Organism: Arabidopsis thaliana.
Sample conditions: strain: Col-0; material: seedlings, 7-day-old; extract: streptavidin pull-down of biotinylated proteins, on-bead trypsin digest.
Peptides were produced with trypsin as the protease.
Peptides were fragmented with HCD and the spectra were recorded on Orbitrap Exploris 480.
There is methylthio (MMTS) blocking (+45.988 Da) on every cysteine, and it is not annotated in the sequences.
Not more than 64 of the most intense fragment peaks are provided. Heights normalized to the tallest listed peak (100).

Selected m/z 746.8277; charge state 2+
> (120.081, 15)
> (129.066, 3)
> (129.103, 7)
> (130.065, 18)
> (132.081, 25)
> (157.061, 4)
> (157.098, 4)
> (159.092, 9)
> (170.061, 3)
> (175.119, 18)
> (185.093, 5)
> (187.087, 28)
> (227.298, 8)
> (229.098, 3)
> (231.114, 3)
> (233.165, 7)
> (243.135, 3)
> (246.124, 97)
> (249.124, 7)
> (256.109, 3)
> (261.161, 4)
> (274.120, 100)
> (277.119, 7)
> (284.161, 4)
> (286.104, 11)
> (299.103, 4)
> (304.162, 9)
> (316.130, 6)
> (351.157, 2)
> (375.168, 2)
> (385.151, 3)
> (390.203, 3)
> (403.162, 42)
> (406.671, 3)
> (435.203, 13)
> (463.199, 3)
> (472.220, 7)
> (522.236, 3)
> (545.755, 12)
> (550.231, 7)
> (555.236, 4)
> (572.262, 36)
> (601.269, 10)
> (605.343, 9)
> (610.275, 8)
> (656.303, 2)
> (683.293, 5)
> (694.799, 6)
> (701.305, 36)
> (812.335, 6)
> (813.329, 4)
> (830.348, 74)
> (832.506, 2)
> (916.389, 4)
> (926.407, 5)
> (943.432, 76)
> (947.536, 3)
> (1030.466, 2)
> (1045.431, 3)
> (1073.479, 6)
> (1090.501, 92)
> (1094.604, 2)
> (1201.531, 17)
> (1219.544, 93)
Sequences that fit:
1) SWEFLEEHMER (confidence 99%)
Molecular formula: C66H93N17O21S
Monoisotopic mass: 1491.6453 Da
Mass error: -3.0 ppm
Backbone bonds with an ion: 9 of 10
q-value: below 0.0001
Protein match: Acetyl-CoA carboxylase 1 (ACC1, Q38970)
Position in protein: 1101-1111
Protein's organism: Arabidopsis thaliana
Precursor neutral mass: 1491.641 Da
Specificity: one end was not made by the enzyme
Residues whose order the peaks leave open: S1-W2
Assignments:
> (120.081, 15) <imm(F)>
> (129.066, 3) <?>
> (129.103, 7) <?>
> (130.065, 18) <?>
> (132.081, 25) <?>
> (157.061, 4) <?>
> (157.098, 4) <?>
> (159.092, 9) <imm(W)>
> (170.061, 3) <?>
> (175.119, 18) <y1>
> (185.093, 5) <?>
> (187.087, 28) <?>
> (227.298, 8) <?>
> (229.098, 3) <?>
> (231.114, 3) <?>
> (233.165, 7) <int FL-CO>
> (243.135, 3) <int LE>
> (246.124, 97) <a2>
> (249.124, 7) <int EF-CO>
> (256.109, 3) <b2-H2O>
> (261.161, 4) <int FL>
> (274.120, 100) <b2>
> (277.119, 7) <int EF>
> (284.161, 4) <?>
> (286.104, 11) <?>
> (299.103, 4) <?>
> (304.162, 9) <y2>
> (316.130, 6) <int WE>
> (351.157, 2) <y5(2+)>
> (375.168, 2) <a3>
> (385.151, 3) <b3-H2O>
> (390.203, 3) <int EFL>
> (403.162, 42) <b3>
> (406.671, 3) <y6-H2O(2+)>
> (435.203, 13) <y3>
> (463.199, 3) <int WEF>
> (472.220, 7) <y7(2+)>
> (522.236, 3) <a4>
> (545.755, 12) <y8(2+)>
> (550.231, 7) <b4>
> (555.236, 4) <y4-NH3>
> (572.262, 36) <y4>
> (601.269, 10) <y9-H2O(2+)>
> (605.343, 9) <?>
> (610.275, 8) <y9(2+)>
> (656.303, 2) <?>
> (683.293, 5) <y5-H2O>
> (694.799, 6) <y10-NH3(2+)>
> (701.305, 36) <y5>
> (812.335, 6) <y6-H2O>
> (813.329, 4) <y6-NH3>
> (830.348, 74) <y6>
> (832.506, 2) <?>
> (916.389, 4) <?>
> (926.407, 5) <y7-NH3>
> (943.432, 76) <y7>
> (947.536, 3) <?>
> (1030.466, 2) <?>
> (1045.431, 3) <?>
> (1073.479, 6) <y8-NH3>
> (1090.501, 92) <y8>
> (1094.604, 2) <?>
> (1201.531, 17) <y9-H2O>
> (1219.544, 93) <y9>